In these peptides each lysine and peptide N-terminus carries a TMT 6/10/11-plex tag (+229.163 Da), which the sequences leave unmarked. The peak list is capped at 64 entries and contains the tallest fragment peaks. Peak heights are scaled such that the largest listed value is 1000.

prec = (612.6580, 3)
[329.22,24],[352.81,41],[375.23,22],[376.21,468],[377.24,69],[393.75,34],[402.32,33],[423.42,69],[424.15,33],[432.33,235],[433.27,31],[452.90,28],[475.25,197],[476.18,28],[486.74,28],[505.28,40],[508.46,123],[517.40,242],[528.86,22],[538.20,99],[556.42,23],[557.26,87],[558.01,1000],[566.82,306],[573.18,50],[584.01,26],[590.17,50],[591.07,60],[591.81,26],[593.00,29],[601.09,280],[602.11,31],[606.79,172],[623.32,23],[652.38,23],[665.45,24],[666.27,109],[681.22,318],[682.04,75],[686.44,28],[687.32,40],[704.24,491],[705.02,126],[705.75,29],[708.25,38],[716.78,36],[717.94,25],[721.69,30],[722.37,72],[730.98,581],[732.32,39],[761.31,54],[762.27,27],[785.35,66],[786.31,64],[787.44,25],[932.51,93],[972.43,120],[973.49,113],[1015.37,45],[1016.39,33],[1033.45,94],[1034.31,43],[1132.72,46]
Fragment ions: 376.21 is y1, 475.25 is y2, 704.24 is y4, 452.90 is y6++, 573.18 is b3, 785.35 is b5, 932.51 is b6, 1033.45 is b7, 566.82 is b8++, 681.22 is b10++, 730.98 is b11++, 686.44 is y4-H2O, 687.32 is y4-NH3, 652.38 is b4-H2O, 508.46 is b7-H2O++, 558.01 is b8-H2O++, 517.40 is b7++ or y7-H2O++, 606.79 is precursor-H2O+++, 377.24 is y1 isotope, 476.18 is y2 isotope, 1034.31 is b7 isotope
What it could be:
1. MPDPDFTVNDVK	99%
Modified residues: only the fixed ones | Theoretical neutral mass: 1834.9541 Da | Explained intensity: 64% | Bonds covered: 7 of 11 | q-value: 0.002 | Protein match: Lysine-specific demethylase 2A (KDM2A, Q9Y2K7) | Stretches of unproven order: M1-D3, P4-D5, N9-D10

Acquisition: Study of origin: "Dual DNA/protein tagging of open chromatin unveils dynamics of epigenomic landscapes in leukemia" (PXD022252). Source organism: Homo sapiens. Conditions of this sample: material: nuclear lysate; extract: streptavidin enrichment of biotin-tagged chromatin proteins. Peptides were generated by digestion with trypsin. Recorded with CID fragmentation (instrument: LTQ Orbitrap). Fragment m/z values are accurate only to about 0.5.